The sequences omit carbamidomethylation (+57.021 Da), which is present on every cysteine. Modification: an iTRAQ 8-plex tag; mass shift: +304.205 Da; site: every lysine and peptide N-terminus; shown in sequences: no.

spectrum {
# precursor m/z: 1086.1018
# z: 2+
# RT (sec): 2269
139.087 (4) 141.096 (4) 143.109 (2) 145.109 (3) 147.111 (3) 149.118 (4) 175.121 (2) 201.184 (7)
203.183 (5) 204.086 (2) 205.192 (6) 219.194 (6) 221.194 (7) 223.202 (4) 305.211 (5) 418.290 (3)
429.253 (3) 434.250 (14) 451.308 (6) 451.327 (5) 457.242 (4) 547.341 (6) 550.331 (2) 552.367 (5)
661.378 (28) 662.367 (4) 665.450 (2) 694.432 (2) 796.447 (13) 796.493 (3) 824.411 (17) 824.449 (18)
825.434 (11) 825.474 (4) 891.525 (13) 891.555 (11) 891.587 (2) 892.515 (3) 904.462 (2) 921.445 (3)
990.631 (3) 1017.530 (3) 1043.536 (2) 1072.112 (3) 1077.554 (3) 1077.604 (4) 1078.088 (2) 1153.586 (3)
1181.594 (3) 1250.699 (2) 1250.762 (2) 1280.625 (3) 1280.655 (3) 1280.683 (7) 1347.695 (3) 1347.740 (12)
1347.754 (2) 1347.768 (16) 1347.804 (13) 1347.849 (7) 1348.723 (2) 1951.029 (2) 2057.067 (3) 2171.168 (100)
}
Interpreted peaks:
451.327: y1
552.367: y2
665.450: y3
891.555: y5
990.631: y6
1347.768: y9
434.250: b1
547.341: b2
661.378: b3
824.449: b4
1181.594: b7
1280.683: b8
904.462: b5-NH3
796.447: a4
1077.604: prec-NH3²⁺
457.242: internal-PPYV
305.211: whole tag
Call: ELNYPPYVPEITK (0.90)
Formula: C88[13C]14H159N21[15N]2O28
Precursor error: -11.3 ppm
Explained intensity: 32%
Backbone bonds with an ion: 9 of 12
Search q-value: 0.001
Observed mass: 2170.189 Da
Residues whose order the peaks leave open: P5-Y7, P9-E10

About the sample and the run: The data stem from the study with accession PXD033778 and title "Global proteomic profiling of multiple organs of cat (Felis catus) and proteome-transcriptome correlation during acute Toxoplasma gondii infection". The sample material stems from Felis catus. Protease used: trypsin. Which instrument? TripleTOF 5600.